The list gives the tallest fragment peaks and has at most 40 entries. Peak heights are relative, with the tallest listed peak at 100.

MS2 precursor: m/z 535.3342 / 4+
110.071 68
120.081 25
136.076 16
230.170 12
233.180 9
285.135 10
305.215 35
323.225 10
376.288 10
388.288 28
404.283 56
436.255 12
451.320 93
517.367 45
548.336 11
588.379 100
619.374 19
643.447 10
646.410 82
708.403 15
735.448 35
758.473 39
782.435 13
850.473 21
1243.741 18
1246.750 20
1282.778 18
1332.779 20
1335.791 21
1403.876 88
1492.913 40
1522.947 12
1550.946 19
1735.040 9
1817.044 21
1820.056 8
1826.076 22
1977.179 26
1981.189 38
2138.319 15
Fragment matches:
451.320: y1 +K[TMTpro]
588.379: y2 +H
735.448: y3 +F
850.473: y4 +D
1282.778: y5 +K[TMTpro]
1492.913: y7 +PL
1735.040: y9 +IE
404.283: b1 +[TMTpro]-V
517.367: b2 +I
646.410: b3 +E
1403.876: b7
1550.946: b8 +F
376.288: a1
1522.947: a8
2138.319: precursor
285.135: internal-FH
548.336: internal-K[TMTpro]D
643.447: internal-PLK[TMTpro]
758.473: internal-PLK[TMTpro]D
110.071: immonium H
120.081: immonium F
305.215: cleaved tag
Plausible peptides:
1. [TMTpro]-VIEPLK[TMTpro]DFHK[TMTpro] (99%)
Modifications: a TMTpro tag on the N-terminus, a TMTpro tag on K6 and a TMTpro tag on K10
Elemental formula: C82[13C]21H167N17[15N]6O24
Calculated monoisotopic mass: 2137.3081 Da
Precursor mass error: -0.2 ppm
From protein: GMP synthase [glutamine-hydrolyzing] (Gmps, Q4V7C6)
Precursor neutral mass: 2137.308 Da
Residues whose order the peaks leave open: P4-L5

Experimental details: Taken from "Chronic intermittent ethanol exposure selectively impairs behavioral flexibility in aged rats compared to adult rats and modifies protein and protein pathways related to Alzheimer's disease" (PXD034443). Sample origin: Rattus norvegicus. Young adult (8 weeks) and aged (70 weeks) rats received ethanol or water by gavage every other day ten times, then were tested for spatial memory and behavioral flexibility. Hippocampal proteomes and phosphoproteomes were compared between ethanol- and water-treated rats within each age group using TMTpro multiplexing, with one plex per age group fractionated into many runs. Sample conditions: material: hippocampus; time: aged (70 weeks old at start); tmt mix: ethanol gavage and water gavage rats; fraction: 13. Protease: trypsin. Data were collected on Q Exactive HF.